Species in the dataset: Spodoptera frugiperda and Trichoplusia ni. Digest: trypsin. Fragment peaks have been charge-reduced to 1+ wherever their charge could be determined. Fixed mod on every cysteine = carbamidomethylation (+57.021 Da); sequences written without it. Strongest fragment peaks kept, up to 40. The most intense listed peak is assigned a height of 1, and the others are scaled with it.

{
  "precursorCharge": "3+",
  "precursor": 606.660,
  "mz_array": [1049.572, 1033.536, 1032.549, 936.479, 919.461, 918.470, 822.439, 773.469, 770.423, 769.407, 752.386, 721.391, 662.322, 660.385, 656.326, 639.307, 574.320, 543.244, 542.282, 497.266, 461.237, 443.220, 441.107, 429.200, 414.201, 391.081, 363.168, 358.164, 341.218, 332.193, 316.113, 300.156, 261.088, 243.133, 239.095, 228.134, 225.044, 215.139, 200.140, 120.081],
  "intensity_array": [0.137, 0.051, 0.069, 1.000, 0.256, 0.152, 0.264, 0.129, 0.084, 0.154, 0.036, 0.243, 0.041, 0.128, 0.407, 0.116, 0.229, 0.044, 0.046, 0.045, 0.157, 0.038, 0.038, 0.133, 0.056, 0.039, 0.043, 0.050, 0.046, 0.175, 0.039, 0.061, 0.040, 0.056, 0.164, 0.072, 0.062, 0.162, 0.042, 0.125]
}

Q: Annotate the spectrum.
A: y8 936.479; b6 656.326; y7 822.439; y8-NH3 919.461; y6 721.391; y5 574.320; y3 332.193; a2 215.139; y4 461.237; b7 769.407; y8-H2O 918.470; y9 1049.572; b4 429.200; immonium F 120.081; b6-NH3 639.307; int LN 228.134; y9-NH3 1032.549; int DAL 300.156; b2 243.133; int DALN 414.201; b3 358.164; b5 542.282; int LNL 341.218; int NTF 363.168; int LN-CO 200.140; int EDA 316.113; y4-H2O 443.220; b7-NH3 752.386

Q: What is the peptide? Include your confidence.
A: IEDALNLLNTFLEGQK
Confidence: 99%
Lower-ranked matches: none found

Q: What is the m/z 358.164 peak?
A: The peak at m/z 358.164 is assigned to b3, which represents the first 3 residues (IED), charge 1+.

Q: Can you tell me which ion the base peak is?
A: m/z 936.479: y8, the last 8 residues (NTFLEGQK), charge 1+.

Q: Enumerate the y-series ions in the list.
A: y3, y4, y5, y6, y7, y8 and y9.